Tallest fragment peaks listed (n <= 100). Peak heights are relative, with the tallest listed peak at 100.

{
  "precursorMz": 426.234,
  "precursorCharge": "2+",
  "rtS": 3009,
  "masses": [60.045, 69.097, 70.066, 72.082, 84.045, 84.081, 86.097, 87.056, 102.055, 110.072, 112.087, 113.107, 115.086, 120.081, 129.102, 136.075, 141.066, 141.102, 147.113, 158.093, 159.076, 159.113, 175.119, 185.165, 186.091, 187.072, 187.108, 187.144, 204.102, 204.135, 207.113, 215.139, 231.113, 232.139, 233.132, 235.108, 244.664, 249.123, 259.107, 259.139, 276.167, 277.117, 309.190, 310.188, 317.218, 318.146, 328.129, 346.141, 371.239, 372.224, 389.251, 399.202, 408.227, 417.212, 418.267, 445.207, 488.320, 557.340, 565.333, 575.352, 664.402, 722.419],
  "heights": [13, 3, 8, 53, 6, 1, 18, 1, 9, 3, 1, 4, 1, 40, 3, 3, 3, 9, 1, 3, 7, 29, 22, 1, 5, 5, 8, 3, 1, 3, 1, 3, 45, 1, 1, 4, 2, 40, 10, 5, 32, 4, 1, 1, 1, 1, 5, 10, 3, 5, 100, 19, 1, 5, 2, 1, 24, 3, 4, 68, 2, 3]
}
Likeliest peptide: EFSVLTR - confident
PTMs: none
Theoretical neutral mass: 850.4549 Da
Share of listed intensity explained: 78%
Bond coverage: 6 of 6
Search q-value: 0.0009
Measured neutral mass: 850.453 Da
Fragment annotation: 175.119 y1 +R | 276.167 y2 +T | 389.251 y3 +L | 488.320 y4 +V | 244.664 y4++ | 575.352 y5 +S | 722.419 y6 +F | 277.117 b2 +EF | 158.093 y1-NH3 | 259.139 y2-NH3 | 371.239 y3-H2O | 372.224 y3-NH3 | 557.340 y5-H2O | 259.107 b2-H2O | 346.141 b3-H2O | 445.207 b4-H2O | 102.055 a1 | 249.123 a2 | 159.113 internal-SV-CO | 187.108 internal-SV | 187.144 internal-LT-CO | 207.113 internal-FS-CO | 215.139 internal-LT | 235.108 internal-FS | 60.045 immonium S | 72.082 immonium V | 84.045 immonium E-H2O | 86.097 immonium L/I | 112.087 immonium R-NH3 | 120.081 immonium F
Likely interfering peptide: GEVFTLGK, charge 2, m/z 425.74; its peaks: 147.113 y1 | 187.072 b2 | 204.135 y2 | 317.218 y3 | 418.267 y4 | 565.333 y5 | 664.402 y6

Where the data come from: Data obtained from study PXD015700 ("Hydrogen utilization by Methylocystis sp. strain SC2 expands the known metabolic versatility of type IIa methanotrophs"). The specimen is from Methylocystis hydrogenophila. The peptides result from digestion with trypsin. Data were collected on Q Exactive.